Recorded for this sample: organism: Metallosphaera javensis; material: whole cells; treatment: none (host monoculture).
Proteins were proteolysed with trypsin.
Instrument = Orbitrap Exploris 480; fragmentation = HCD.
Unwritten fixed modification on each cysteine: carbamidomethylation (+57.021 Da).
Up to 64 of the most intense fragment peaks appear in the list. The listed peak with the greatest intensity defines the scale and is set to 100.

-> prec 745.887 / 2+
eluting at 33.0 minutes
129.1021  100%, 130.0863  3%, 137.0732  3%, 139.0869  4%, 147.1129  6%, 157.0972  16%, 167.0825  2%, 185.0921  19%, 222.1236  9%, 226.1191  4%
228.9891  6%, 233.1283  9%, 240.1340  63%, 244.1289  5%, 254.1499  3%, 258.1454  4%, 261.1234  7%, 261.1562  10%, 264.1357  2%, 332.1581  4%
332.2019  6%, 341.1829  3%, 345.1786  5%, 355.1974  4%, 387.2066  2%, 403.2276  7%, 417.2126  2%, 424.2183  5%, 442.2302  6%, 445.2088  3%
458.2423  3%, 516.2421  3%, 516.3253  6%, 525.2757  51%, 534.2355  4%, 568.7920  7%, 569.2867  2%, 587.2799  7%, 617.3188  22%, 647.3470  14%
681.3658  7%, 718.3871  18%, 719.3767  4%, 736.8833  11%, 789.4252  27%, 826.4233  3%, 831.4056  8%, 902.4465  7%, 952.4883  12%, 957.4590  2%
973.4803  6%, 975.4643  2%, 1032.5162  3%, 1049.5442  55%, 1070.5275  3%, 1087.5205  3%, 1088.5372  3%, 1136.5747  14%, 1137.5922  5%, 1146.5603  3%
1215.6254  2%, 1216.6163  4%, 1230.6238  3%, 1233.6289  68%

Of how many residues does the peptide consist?
Residue count: 14.

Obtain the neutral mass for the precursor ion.
The neutral mass is 1489.759 Da, from (m/z − 1.00728) × 2.

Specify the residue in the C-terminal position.
K (lysine).

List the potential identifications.
EKPSPYAAMLAANK 99%

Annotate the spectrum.
y1 147.1129
y2 261.1562
y4 403.2276
y6 647.3470
y7 718.3871
y8 789.4252
y9 952.4883
y10 1049.5442
y10 2+ 525.2757
y11 1136.5747
y11 2+ 568.7920
y12 1233.6289
y12 2+ 617.3188
y13 2+ 681.3658
b2 258.1454
b3 355.1974
b4 442.2302
b9 975.4643
b10 1088.5372
b12 1230.6238
y1-H2O 129.1021
y1-NH3 130.0863
y2-NH3 244.1289
y10-NH3 1032.5162
y12-H2O 1215.6254
y12-NH3 1216.6163
b2-H2O 240.1340
b4-H2O 424.2183
b9-H2O 957.4590
b10-H2O 1070.5275
precursor-H2O 2+ 736.8833
int(PS-CO) 157.0972
int(PS-H2O) 167.0825
int(PS) 185.0921
int(PY-CO) 233.1283
int(PY) 261.1234
int(PYA) 332.1581
int(AAML) 387.2066
int(PSPY) 445.2088
int(PSPYA) 516.2421
int(PYAAM) 534.2355
int(PSPYAA) 587.2799

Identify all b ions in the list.
b2, b3, b4, b9, b10 and b12.

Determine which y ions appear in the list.
y1, y2, y4, y6, y7, y8, y9, y10, y11, y12 and y13.